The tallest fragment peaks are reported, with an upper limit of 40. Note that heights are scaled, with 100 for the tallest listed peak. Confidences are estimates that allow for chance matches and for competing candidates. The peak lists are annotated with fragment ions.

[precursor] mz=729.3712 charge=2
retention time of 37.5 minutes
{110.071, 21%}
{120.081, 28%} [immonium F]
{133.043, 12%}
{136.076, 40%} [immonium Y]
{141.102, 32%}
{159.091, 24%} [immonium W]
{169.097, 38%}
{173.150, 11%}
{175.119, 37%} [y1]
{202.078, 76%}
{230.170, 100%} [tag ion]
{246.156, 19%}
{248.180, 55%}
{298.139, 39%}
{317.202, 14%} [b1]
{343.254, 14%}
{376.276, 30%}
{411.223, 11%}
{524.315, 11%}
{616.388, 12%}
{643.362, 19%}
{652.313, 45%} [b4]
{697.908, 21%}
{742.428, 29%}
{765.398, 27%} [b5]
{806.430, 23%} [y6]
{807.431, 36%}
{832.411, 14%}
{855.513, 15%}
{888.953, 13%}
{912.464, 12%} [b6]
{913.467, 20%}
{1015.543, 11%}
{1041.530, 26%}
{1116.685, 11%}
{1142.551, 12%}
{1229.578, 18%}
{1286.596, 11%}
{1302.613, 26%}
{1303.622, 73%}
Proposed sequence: [TMT6plex]-SYGDLFQWGR (confidence 0.99)
Mods: a TMT 6/10/11-plex tag on the N-terminus; Formula: C65[13C]4H97N16[15N]O18; Matched intensity: 32%; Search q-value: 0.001; Peptide ends: one end was not made by the enzyme; Order not shown by the fragments: Y2-D4, Q7-G9

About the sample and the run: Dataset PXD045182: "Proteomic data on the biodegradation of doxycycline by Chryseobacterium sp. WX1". organism=Chryseobacterium sp. P567. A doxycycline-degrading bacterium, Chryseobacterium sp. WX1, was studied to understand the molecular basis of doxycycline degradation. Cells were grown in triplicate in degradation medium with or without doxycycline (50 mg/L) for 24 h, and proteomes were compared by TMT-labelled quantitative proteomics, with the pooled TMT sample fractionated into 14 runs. Experimental condition: strain: WX1; material: cells; time: 24 h; medium: doxycycline degradation medium. Peptides were produced with trypsin as the protease. The mass spectrometer used was Orbitrap Exploris 480, with HCD as the fragmentation method.